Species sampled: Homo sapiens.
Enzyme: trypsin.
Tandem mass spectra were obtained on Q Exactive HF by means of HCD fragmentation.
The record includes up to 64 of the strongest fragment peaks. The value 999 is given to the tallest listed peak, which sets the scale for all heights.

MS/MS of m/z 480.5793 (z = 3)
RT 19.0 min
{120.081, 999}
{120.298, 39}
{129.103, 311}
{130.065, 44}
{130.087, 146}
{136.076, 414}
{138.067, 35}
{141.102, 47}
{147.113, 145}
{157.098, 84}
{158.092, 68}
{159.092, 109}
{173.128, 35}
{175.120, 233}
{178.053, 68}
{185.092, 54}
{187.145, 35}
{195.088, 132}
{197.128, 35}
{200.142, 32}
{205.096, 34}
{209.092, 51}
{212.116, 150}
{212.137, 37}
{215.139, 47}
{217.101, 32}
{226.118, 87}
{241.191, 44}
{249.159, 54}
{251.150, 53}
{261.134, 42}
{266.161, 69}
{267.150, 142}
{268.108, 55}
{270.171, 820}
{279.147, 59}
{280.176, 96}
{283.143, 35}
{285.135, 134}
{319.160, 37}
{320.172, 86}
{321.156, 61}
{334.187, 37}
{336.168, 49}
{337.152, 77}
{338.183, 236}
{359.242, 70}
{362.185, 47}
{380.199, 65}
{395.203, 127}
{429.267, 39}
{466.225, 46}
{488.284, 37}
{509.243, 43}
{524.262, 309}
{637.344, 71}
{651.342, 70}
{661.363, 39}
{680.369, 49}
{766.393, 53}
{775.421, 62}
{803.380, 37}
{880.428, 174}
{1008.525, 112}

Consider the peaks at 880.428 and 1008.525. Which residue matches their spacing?
Difference 128.097, in line with lysine (K) (residue mass 128.095).

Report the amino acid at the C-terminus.
Arginine, symbol R.

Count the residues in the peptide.
Length: 10 residues.

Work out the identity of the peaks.
y1 at 175.120, y2 at 338.183, y3 at 524.262, y4 at 637.344, y5 at 766.393, y6 at 880.428, y7 at 1008.525, b6 at 803.380, y1-NH3 at 158.092, y2-H2O at 320.172, y2-NH3 at 321.156, a2 at 267.150, int(HK) at 266.161, int(FH) at 285.135, int(HKNE) at 509.243, immonium F at 120.081, immonium Y at 136.076, immonium W at 159.092

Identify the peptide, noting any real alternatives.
{"FFHKNEIWYR": 0.95}

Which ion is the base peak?
The peak at m/z 120.081 belongs to immonium F, i.e. the immonium ion of phenylalanine.

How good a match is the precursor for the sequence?
Calculated m/z 480.5788 implies an error of +1.0 ppm.

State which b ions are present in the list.
b6.